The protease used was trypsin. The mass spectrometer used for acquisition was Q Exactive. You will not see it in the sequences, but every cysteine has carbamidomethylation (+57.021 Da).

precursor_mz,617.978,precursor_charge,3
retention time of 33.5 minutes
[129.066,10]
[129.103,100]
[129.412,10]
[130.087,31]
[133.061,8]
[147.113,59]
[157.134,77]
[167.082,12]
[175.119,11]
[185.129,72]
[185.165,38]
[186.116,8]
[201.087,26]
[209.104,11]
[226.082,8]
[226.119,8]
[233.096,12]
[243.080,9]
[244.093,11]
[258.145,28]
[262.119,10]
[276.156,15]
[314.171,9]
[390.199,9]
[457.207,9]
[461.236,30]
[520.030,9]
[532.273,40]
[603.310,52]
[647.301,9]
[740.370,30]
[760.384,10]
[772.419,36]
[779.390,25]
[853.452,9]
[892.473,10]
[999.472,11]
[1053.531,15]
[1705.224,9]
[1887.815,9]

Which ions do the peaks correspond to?
147.113: y1 +K
276.156: y2 +E
390.199: y3 +N
461.236: y4 +A
532.273: y5 +A
603.310: y6 +A
740.370: y7 +H
853.452: y8 +L
1053.531: y10 +EA
185.129: b2 +LA
314.171: b3 +E
999.472: b9
129.103: y1-H2O
130.087: y1-NH3
258.145: y2-H2O
157.134: a2
201.087: AE internal
209.104: HA internal
226.082: EN-H2O internal
244.093: EN internal

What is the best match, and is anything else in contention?
LAENDKQEALHAAANEK (confidence 99%)